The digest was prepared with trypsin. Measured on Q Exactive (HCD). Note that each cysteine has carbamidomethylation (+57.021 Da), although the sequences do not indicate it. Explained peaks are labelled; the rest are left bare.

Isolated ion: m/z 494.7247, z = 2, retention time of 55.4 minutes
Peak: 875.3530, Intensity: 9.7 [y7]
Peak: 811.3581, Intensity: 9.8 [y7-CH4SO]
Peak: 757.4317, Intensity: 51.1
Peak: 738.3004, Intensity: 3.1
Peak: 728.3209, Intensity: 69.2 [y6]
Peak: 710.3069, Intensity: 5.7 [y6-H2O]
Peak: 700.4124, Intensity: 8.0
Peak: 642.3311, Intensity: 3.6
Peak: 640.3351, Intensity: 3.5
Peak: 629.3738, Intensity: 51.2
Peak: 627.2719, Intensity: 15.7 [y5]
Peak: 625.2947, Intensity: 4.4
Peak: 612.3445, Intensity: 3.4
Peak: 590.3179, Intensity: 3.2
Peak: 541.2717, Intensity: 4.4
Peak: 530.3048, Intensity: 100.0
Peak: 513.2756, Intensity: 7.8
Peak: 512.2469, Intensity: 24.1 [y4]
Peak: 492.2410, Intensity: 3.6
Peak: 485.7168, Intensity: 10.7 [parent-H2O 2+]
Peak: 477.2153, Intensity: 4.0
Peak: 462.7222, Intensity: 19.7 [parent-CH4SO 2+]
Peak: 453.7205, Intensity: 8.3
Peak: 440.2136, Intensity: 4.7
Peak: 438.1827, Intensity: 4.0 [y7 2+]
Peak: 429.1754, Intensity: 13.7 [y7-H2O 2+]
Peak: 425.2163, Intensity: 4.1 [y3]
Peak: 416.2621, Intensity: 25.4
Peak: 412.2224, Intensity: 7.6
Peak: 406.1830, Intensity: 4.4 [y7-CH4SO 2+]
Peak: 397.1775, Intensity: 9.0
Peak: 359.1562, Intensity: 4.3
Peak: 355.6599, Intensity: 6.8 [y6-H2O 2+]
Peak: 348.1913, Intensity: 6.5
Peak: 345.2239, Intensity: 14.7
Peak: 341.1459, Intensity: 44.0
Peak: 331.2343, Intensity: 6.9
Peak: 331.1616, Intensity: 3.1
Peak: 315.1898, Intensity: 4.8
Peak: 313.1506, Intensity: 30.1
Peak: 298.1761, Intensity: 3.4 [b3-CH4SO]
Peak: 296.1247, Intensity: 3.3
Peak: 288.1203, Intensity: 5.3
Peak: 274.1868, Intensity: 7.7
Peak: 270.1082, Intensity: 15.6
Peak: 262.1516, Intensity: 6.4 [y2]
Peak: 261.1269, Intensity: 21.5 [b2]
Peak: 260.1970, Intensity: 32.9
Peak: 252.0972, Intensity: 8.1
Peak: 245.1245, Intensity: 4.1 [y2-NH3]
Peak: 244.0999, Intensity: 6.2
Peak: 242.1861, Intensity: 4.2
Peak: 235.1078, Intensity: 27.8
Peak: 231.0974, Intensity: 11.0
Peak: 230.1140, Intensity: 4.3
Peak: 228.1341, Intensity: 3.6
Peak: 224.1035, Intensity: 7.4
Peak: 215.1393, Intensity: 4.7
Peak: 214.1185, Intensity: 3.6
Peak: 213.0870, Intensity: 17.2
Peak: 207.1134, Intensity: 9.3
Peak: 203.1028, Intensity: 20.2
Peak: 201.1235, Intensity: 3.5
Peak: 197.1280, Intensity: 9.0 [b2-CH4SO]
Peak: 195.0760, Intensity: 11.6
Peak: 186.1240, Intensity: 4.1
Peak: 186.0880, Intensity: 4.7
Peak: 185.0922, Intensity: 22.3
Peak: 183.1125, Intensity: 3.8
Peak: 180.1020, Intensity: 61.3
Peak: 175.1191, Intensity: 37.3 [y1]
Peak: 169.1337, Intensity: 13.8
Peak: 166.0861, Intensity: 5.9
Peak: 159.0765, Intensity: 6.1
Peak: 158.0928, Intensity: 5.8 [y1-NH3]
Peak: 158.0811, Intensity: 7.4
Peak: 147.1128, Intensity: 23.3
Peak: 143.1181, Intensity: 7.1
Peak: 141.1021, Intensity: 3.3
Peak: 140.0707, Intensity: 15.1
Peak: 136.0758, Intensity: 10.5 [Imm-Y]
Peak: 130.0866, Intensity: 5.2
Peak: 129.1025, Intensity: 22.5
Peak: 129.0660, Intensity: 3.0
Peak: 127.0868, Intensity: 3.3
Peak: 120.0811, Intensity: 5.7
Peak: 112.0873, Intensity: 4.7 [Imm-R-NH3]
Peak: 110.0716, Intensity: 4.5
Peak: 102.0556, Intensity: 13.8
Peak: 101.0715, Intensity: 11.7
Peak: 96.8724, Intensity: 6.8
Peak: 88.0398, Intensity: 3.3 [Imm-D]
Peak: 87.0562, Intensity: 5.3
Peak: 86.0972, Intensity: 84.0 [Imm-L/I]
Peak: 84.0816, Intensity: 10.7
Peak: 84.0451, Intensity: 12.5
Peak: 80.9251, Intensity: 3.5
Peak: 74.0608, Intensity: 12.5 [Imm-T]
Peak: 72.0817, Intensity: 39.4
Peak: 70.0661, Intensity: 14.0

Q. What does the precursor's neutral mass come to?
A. Computed: 987.435 Da. Method: (m/z − 1.00728) × 2.

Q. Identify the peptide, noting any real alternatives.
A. LM[Oxidation]TDSYSR (confidence 99%)

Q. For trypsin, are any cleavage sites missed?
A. None.